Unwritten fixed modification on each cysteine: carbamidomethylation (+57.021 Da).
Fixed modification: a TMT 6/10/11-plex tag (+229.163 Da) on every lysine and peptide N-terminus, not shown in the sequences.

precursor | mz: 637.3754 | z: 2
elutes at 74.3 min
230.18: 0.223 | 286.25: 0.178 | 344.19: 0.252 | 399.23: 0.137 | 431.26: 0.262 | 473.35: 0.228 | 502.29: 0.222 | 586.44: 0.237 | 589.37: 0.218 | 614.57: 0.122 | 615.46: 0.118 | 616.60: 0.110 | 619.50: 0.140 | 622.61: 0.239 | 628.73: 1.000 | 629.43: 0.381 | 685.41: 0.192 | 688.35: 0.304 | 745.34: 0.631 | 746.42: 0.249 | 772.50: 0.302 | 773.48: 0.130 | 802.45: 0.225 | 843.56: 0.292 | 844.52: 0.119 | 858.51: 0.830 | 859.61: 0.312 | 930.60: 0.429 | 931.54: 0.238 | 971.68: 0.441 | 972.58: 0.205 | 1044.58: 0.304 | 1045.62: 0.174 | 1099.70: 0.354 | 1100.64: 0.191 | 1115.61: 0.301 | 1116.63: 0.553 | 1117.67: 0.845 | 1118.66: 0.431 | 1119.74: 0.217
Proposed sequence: NSASVGIIQR
Confidence: 0.99
Lower-ranked matches: none
Molecular formula: C51[13C]4H97N16[15N]O17
Calculated mass: 1272.7353 Da
Intensity explained: 63%
Bond coverage: 9 of 9
Source protein: Glycerol-3-phosphate acyltransferase 3 (GPAT3, Q53EU6)
Observed mass: 1272.736 Da
Annotation: 286.25: y2-NH3; 344.19: b1; 399.23: y3-NH3; 431.26: b2; 502.29: b3; 586.44: y5; 589.37: b4; 628.73: precursor-H2O++; 685.41: y6; 688.35: b5; 745.34: b6; 746.42: b6 iso1; 772.50: y7; 773.48: y7 iso1; 843.56: y8; 844.52: y8 iso1; 858.51: b7; 859.61: b7 iso1; 930.60: y9; 931.54: y9 iso1; 971.68: b8; 972.58: b8 iso1; 1099.70: b9; 1100.64: b9 iso1

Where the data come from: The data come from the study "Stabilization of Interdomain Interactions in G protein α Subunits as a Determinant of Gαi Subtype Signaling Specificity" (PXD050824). organism=Homo sapiens. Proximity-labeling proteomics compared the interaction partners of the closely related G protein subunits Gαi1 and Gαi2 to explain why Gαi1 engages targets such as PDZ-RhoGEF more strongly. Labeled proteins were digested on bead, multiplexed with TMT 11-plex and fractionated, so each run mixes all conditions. The protease used was trypsin. MS2 spectra: CID, acquired on Orbitrap Fusion. Fragment m/z values are accurate only to about 0.5.